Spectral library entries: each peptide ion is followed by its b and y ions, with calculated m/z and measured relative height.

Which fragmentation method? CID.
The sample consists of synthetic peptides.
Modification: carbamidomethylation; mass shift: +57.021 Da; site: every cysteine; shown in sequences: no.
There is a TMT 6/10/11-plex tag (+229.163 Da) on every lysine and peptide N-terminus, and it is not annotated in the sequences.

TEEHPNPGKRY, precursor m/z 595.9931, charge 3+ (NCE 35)
331.2179 21 b1
338.1823 4 y2
348.2237 2 y3^2+
363.6846 12 b4^2+
412.2110 4 b5^2+
425.2608 31 y5^2+
460.2605 40 b2
469.2325 44 b6^2+
482.2823 12 y6^2+
517.7589 23 b7^2+
530.8087 100 y7^2+
546.2696 15 b8^2+
589.3031 85 b3
599.3381 12 y8^2+
663.8594 27 y9^2+
695.4402 4 y3
724.8986 8 b9^2+
726.3620 71 b4
728.3807 21 y10^2+
752.4617 4 y4
802.9491 2 b10^2+
849.5144 31 y5
937.4577 12 b6
963.5573 8 y6
1060.6101 21 y7

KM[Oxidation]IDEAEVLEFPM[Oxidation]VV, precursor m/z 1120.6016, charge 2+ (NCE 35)
461.2428 39 y4
587.4281 2 b1
608.3112 17 y5
646.3521 15 b7^2+
695.8862 17 b8^2+
734.4635 1 b2
737.3538 1 y6
752.4283 22 b9^2+
816.9496 100 b10^2+
847.5475 2 b3
850.4379 4 y7
890.4838 90 b11^2+
939.0102 10 b12^2+
949.5063 2 y8
962.5745 15 b4
1012.5279 34 b13^2+
1062.0621 53 b14^2+
1078.5490 1 y9
1091.6171 6 b5
1162.6542 4 b6
1278.6287 2 y11
1291.6968 10 b7
1390.7653 23 b8
1503.8492 28 b9
1632.8918 42 b10
1779.9603 77 b11

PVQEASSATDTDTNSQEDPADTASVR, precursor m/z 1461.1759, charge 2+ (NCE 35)
533.3042 20 y5
554.3500 3 b3
648.3311 1 y6
683.3926 10 b4
754.4297 7 b5
816.4210 100 y8
841.4617 6 b6
928.4937 7 b7
931.4479 5 y9
999.5308 6 b8
1060.4906 2 y10
1100.5785 5 b9
1119.9833 1 y22^2+
1188.5491 2 y11
1215.6055 32 b10
1275.5812 4 y12
1316.6532 3 b11
1389.6240 2 y13
1431.6801 23 b12
1490.6718 21 y14
1532.7278 3 b13
1605.6987 2 y15
1646.7706 3 b14
1706.7463 19 y16
1733.8027 2 b15
1821.7733 3 y17
1861.8613 1 b16
1922.8210 4 y18
1990.9039 5 b17
1993.8582 3 y19